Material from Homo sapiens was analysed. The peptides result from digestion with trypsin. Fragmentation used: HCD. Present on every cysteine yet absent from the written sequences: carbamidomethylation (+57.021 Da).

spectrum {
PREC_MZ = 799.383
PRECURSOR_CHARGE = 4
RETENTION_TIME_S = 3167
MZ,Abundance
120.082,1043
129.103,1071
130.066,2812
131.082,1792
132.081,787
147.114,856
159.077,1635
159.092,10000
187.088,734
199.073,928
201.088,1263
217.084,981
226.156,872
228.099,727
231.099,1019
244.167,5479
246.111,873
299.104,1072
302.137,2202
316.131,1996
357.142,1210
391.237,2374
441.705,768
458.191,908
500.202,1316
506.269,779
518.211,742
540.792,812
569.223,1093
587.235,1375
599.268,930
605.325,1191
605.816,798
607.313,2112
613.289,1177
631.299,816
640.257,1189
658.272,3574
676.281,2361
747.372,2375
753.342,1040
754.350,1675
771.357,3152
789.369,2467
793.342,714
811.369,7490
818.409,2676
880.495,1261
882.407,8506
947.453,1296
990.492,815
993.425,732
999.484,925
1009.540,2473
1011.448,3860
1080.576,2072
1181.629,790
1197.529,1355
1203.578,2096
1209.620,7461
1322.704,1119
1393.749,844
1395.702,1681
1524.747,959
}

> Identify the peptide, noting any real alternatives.
SASETEALPSETRPLVEAEWEAGM[Oxidation]TDFPK (prob. 0.99)

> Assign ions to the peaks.
120.082 = imm. F; 129.103 = y1-H2O; 131.082 = a2; 147.114 = y1; 159.077 = b2; 159.092 = imm. W; 199.073 = internal-SE-H2O; 201.088 = internal-EA; 217.084 = internal-SE; 226.156 = y2-H2O; 228.099 = b3-H2O; 231.099 = internal-ET; 244.167 = y2; 246.111 = b3; 302.137 = internal-TEA; 316.131 = internal-EW; 357.142 = b4-H2O; 391.237 = y3; 441.705 = y8 2+; 458.191 = b5-H2O; 506.269 = y4; 587.235 = b6-H2O; 599.268 = y10 2+; 607.313 = y5; 658.272 = b7-H2O; 676.281 = b7; 747.372 = y7-CH4SO; 754.350 = y6; 771.357 = b8-H2O; 789.369 = b8; 811.369 = y7; 818.409 = y8-CH4SO; 882.407 = y8; 947.453 = y9-CH4SO; 990.492 = b19-H2O 2+; 999.484 = b19 2+; 1011.448 = y9; 1197.529 = y10; 1203.578 = y21 2+